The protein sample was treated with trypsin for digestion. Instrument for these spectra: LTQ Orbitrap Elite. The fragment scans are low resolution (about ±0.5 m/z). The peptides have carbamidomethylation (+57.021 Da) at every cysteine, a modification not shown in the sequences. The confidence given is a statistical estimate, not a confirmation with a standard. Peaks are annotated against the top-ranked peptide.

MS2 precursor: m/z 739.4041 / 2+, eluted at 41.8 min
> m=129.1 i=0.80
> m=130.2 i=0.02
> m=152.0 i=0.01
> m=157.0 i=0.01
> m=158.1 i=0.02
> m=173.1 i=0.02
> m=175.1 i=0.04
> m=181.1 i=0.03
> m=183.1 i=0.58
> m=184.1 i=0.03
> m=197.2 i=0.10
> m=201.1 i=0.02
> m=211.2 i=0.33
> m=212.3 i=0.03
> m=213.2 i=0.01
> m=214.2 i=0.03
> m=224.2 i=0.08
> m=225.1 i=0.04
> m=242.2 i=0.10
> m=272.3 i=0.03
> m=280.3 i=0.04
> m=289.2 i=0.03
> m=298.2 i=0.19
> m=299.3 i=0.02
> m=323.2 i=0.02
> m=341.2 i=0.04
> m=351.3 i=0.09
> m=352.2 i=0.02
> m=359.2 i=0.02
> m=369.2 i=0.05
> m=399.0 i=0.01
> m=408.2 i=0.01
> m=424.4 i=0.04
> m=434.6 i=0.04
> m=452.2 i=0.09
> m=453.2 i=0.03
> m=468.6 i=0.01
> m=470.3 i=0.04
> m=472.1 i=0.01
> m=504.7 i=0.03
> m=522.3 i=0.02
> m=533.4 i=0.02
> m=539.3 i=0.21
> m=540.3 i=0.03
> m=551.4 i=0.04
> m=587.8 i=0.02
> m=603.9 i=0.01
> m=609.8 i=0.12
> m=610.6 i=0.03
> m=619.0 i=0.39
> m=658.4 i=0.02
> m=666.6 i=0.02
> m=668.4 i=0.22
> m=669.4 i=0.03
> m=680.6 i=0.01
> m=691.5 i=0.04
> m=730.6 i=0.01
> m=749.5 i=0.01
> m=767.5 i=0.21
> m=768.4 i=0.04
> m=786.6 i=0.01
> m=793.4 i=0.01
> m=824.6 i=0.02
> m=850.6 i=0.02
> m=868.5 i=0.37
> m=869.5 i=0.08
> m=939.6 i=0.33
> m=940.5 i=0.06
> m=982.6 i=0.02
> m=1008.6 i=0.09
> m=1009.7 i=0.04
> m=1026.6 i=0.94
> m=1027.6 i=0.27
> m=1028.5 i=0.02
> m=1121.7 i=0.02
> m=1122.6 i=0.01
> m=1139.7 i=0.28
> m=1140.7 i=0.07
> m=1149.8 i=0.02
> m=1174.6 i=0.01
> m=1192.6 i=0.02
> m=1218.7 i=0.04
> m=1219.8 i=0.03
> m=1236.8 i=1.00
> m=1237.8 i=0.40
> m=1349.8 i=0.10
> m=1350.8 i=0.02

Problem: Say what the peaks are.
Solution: 175.1 y1 +R; 289.2 y2 +N; 452.2 y3 +Y; 668.4 y5 +ES; 767.5 y6 +V; 868.5 y7 +T; 939.6 y8 +A; 1026.6 y9 +S; 1139.7 y10 +L; 1236.8 y11 +P; 619.0 y11^2; 1349.8 y12 +L; 242.2 b2 +KL; 158.1 y1-17; 272.3 y2-17; 1121.7 y10-18; 1218.7 y11-18; 609.8 y11-18^2; 224.2 b2-18; 214.2 a2; 424.4 a4; 539.3 y4 or b5; 1008.6 b10-18 or y9-18; 453.2 y3 isotope; 669.4 y5 isotope; 768.4 y6 isotope; 869.5 y7 isotope; 940.5 y8 isotope; 1027.6 y9 isotope; 1140.7 y10 isotope; 1237.8 y11 isotope; 1350.8 y12 isotope

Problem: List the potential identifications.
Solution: {"KLPLSATVESYNR": "99%"}